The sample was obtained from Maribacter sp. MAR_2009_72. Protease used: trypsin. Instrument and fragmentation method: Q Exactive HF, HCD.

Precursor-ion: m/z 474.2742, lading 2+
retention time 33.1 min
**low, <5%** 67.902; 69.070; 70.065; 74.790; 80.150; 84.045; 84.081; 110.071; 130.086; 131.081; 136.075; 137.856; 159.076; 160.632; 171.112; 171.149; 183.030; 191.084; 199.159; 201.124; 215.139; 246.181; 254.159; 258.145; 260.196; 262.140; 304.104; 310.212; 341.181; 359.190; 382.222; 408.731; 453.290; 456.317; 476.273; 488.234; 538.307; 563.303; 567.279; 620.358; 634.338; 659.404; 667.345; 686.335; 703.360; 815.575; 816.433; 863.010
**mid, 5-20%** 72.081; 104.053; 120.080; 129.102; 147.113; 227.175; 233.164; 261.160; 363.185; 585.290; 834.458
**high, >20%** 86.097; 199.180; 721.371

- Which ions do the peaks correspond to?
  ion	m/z
y1	147.113
y2	262.140
y3	363.185
y4	476.273
y5	563.303
y6	634.338
y7	721.371
y8	834.458
b2	227.175
y1-H2O	129.102
y1-NH3	130.086
y7-H2O	703.360
y8-H2O²⁺	408.731
a2	199.180
int. SA-CO	131.081
int. SA	159.076
int. LS	201.124
int. LT	215.139
int. LSAS	359.190
K-NH3 immonium	84.081
L/I immonium	86.097

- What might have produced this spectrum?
  ILSASLTDK, 99%

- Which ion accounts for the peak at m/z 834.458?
  For m/z 834.458, the assignment is y8: the last 8 residues (LSASLTDK), charge 1+.